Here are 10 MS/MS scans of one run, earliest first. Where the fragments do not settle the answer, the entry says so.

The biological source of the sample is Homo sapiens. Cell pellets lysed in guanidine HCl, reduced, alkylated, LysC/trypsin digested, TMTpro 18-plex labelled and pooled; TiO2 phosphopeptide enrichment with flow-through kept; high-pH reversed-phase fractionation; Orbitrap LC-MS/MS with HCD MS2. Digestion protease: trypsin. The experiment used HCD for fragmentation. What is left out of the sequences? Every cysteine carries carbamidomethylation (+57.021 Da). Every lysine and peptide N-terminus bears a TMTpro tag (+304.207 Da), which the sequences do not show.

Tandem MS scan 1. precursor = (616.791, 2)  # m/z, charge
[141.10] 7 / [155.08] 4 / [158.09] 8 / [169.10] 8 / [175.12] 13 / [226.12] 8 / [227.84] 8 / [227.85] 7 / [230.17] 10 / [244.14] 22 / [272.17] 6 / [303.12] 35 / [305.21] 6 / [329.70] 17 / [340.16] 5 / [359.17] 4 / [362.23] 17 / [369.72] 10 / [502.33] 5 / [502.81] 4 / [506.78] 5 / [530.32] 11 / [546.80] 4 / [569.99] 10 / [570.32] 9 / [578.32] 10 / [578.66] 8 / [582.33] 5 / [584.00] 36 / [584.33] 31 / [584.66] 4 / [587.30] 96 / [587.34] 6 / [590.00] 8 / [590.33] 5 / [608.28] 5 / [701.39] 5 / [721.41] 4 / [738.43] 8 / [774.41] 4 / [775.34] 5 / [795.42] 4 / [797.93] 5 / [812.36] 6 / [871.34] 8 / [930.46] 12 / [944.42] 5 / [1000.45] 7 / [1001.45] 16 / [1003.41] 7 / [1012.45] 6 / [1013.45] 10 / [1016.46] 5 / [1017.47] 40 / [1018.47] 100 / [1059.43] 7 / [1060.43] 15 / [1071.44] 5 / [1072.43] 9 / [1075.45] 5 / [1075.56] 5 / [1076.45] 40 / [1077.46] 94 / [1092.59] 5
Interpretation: unknown

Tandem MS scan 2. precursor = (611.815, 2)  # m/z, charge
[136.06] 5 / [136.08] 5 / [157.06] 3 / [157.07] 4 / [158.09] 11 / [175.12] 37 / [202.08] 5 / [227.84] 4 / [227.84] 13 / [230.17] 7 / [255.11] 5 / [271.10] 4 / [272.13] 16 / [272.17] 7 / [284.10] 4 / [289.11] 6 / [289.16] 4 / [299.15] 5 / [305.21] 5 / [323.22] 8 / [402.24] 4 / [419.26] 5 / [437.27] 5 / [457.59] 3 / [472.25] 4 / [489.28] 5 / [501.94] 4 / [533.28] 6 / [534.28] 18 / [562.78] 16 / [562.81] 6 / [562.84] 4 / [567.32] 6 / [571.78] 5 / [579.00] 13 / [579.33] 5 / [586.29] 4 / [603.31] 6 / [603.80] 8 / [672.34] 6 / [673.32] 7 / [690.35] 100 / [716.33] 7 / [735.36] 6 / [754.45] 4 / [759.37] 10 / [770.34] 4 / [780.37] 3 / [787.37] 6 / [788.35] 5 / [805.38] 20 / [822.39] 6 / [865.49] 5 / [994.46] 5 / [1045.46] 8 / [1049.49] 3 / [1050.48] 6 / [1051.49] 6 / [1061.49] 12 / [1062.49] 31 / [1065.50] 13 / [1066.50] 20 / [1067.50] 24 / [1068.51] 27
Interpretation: none found

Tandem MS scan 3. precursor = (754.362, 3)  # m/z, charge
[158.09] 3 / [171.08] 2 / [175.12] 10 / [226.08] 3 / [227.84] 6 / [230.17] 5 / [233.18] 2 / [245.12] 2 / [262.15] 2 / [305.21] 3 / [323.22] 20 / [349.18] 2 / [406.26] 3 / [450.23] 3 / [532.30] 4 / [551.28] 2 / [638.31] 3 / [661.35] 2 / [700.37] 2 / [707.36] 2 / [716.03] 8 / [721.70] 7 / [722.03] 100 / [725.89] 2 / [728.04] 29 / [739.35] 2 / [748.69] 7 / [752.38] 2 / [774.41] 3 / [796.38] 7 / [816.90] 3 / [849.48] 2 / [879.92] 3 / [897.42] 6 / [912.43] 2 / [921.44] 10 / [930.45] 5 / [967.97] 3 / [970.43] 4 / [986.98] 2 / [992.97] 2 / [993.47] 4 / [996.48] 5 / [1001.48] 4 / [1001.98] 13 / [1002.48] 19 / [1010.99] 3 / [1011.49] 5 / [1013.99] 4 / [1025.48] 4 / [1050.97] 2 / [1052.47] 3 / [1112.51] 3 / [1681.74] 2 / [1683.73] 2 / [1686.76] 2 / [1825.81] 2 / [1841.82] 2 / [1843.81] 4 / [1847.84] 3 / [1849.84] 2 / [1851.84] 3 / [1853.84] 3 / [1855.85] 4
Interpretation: unidentified

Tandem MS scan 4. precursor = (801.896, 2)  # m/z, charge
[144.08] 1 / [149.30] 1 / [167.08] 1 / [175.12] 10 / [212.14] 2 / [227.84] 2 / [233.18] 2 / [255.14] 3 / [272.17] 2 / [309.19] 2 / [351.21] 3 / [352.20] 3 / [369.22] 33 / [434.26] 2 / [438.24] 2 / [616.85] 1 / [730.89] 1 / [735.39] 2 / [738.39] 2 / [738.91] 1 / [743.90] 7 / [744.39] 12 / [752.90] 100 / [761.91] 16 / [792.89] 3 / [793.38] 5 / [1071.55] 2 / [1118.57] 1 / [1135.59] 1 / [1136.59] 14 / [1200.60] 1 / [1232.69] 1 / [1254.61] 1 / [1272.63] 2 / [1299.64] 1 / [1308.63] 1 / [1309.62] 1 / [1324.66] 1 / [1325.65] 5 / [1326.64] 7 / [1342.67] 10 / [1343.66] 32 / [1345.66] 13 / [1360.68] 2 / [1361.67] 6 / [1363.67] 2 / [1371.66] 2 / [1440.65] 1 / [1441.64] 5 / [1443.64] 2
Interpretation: none found

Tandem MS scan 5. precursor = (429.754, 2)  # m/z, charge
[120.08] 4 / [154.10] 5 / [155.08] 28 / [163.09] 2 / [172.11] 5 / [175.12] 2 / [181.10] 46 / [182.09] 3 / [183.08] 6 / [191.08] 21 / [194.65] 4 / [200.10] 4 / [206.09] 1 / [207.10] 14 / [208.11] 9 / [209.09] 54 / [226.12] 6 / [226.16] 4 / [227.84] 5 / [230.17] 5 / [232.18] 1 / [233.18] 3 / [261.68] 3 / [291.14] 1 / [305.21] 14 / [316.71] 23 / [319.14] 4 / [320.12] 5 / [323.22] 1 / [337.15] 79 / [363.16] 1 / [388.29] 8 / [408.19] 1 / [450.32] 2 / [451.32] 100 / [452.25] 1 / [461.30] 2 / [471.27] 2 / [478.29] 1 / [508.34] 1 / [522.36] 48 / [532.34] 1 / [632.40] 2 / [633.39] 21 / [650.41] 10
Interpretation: unknown

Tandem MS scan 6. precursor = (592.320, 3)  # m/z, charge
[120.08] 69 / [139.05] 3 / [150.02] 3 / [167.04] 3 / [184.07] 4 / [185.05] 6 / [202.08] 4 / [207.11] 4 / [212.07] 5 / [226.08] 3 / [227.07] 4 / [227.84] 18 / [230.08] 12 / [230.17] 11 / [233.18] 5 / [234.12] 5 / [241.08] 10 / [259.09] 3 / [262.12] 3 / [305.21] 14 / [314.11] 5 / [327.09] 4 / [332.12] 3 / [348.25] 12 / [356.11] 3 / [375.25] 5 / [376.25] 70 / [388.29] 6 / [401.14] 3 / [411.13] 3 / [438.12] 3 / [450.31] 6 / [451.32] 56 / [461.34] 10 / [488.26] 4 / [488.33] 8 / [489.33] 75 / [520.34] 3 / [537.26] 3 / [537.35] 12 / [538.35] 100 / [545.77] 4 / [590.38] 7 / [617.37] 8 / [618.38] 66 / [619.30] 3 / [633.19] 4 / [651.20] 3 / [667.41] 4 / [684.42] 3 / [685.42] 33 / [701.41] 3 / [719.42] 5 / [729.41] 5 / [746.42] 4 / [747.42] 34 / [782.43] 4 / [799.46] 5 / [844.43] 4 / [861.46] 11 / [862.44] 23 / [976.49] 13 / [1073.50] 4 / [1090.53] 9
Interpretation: none found

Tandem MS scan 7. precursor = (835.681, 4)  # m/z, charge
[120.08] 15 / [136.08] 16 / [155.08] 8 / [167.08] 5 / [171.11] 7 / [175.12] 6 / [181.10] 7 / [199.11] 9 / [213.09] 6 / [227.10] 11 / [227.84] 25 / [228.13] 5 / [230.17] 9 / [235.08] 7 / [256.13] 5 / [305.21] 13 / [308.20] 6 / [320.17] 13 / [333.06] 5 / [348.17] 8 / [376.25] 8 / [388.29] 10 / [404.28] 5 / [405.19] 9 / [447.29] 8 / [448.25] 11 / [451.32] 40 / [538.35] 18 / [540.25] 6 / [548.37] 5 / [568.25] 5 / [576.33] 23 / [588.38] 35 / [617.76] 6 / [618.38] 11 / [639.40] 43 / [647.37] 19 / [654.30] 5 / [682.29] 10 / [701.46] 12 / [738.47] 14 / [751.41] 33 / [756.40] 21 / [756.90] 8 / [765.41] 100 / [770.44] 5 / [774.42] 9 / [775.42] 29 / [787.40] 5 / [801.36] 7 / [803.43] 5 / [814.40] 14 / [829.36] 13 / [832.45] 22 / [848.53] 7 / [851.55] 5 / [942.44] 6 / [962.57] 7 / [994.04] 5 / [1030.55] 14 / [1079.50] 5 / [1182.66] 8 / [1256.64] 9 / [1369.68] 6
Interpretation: none found

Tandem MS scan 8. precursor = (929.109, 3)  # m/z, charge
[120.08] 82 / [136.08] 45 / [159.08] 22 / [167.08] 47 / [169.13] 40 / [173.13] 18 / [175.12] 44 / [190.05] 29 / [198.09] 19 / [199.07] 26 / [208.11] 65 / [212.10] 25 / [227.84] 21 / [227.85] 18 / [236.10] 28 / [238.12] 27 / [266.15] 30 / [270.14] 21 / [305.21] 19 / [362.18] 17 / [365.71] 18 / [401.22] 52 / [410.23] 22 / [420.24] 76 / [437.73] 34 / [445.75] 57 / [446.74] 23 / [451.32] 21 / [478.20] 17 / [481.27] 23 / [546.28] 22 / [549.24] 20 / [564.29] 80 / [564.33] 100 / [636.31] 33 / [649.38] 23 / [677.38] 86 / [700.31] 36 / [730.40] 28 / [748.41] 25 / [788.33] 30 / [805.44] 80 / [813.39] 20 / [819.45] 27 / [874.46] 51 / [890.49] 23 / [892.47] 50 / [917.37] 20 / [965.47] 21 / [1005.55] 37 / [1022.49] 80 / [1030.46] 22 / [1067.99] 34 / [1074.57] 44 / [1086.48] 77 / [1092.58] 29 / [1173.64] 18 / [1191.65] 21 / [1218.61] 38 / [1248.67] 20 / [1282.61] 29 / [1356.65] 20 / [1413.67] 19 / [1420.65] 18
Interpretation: no peptide assigned

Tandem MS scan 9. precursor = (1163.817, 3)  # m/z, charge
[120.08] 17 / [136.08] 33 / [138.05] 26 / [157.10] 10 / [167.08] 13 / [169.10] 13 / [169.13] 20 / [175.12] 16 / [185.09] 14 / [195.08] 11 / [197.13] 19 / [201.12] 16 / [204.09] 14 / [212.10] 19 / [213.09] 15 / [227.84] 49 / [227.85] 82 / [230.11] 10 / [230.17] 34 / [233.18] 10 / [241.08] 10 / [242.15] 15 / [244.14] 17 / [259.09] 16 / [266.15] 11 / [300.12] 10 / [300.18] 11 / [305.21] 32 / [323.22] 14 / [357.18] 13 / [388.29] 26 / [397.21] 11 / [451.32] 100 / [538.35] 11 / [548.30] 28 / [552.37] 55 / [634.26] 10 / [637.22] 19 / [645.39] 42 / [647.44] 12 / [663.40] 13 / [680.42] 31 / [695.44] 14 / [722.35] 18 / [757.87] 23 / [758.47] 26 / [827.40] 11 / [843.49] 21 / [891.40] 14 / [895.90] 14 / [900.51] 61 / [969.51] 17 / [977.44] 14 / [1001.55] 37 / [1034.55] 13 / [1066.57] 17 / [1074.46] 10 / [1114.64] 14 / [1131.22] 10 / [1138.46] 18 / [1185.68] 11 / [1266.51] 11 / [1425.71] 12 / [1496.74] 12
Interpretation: no reliable match

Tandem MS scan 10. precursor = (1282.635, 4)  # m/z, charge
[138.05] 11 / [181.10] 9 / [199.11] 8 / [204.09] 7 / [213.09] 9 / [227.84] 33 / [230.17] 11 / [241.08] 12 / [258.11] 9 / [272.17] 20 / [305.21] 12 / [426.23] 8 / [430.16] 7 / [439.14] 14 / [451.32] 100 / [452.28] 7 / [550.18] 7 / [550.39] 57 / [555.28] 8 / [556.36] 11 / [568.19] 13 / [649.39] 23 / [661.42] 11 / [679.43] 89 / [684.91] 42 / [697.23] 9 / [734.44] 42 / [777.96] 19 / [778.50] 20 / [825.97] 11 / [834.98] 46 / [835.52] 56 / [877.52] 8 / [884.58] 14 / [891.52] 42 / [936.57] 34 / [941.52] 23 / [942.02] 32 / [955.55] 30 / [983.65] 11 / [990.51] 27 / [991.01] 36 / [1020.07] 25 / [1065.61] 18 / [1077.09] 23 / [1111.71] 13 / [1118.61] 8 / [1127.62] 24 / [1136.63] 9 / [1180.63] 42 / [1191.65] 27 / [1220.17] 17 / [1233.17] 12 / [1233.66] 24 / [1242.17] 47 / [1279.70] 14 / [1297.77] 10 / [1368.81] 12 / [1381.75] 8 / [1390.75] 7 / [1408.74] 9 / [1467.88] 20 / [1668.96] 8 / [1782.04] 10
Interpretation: no reliable match